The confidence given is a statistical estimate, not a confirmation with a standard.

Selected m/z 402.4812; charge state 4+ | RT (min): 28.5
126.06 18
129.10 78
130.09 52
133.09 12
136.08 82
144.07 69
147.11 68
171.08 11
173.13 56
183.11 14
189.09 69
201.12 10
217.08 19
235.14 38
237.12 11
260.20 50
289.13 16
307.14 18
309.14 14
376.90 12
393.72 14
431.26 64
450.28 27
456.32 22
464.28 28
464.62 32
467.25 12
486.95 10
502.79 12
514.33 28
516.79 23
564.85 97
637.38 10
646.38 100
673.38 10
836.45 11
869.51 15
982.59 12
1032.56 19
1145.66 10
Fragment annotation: y1 at 147.11; y2 at 260.20; y4 at 456.32; y8^2 at 450.28; y9^2 at 514.33; y10^2 at 564.85; y10^3 at 376.90; y11^2 at 646.38; y11^3 at 431.26; y12^3 at 464.28; b2 at 217.08; y1-18 at 129.10; y1-17 at 130.09; y11-18^2 at 637.38; a2 at 189.09; internal TV-28 at 173.13; internal TV-18 at 183.11; internal TV at 201.12; imm. Y at 136.08; y12^3 13C at 464.62
Top hit: DTVYTKGRVMPVLK (confidence 99%)
PTMs: none | Calculated mass: 1605.8912 Da | Bond coverage: 8 of 13 | From protein: Beta-casein (CSN2, P05814) | Protein positions: 106-119 | Protein's organism: Homo sapiens | Precursor neutral mass: 1605.896 Da

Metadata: Species: Homo sapiens. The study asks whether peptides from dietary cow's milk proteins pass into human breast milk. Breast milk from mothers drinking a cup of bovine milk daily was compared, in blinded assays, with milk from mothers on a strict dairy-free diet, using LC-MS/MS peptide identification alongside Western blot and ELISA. The sample: material: breast milk. Protease used: trypsin. The technique used to fragment the peptides was HCD.